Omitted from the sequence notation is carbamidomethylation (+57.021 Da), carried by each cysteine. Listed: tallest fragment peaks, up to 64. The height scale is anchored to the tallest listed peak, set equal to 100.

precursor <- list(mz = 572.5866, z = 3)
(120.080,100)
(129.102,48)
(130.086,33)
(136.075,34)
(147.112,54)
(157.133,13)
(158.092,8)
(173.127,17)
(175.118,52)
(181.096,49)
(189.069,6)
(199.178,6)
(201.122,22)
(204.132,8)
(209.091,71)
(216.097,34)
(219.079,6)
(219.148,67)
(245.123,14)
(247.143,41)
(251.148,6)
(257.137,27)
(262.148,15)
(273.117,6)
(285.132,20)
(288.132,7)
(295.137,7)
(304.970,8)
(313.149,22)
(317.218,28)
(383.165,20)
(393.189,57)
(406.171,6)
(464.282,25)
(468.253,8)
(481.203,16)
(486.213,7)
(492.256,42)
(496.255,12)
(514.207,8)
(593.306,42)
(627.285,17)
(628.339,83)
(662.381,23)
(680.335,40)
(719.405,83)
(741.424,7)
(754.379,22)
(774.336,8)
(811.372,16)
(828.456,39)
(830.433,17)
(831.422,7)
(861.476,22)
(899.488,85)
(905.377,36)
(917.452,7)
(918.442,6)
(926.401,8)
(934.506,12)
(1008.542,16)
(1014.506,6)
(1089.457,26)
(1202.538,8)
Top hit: MGSTHIYDMSTVMSR
Assignment confidence: 99%
Also possible: none in contention
Elemental formula: C70H114N20O24S3
Intensity explained: 27%
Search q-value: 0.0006
Source protein: Splicing factor 3B subunit 2 (Sf3b2, Q3UJB0)
Position in protein: 783-797
Cleavage: one end was not made by the enzyme
Stretches of unproven order: M1-G2, S3-H5
What each peak is:
| m/z | ion |
|---|---|
| 136.075 | immonium Y |
| 158.092 | y1-NH3 |
| 175.118 | y1 |
| 189.069 | b2 |
| 245.123 | y2-NH3 |
| 262.148 | y2 |
| 383.165 | internal GSTH |
| 393.189 | y3 |
| 486.213 | a5 |
| 492.256 | y4 |
| 514.207 | b5 |
| 593.306 | y5 |
| 627.285 | b6 |
| 680.335 | y6 |
| 811.372 | y7 |
| 905.377 | b8 |
| 926.401 | y8 |
| 1089.457 | y9 |
| 1202.538 | y10 |

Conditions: The sample under study is from Mus musculus. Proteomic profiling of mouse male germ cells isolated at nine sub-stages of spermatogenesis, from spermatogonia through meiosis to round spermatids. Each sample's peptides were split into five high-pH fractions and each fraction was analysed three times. Sample details: material: male germ cells; fraction: fraction 4. The protease here was trypsin. Peptides were fragmented with HCD and the spectra were recorded on Q Exactive HF.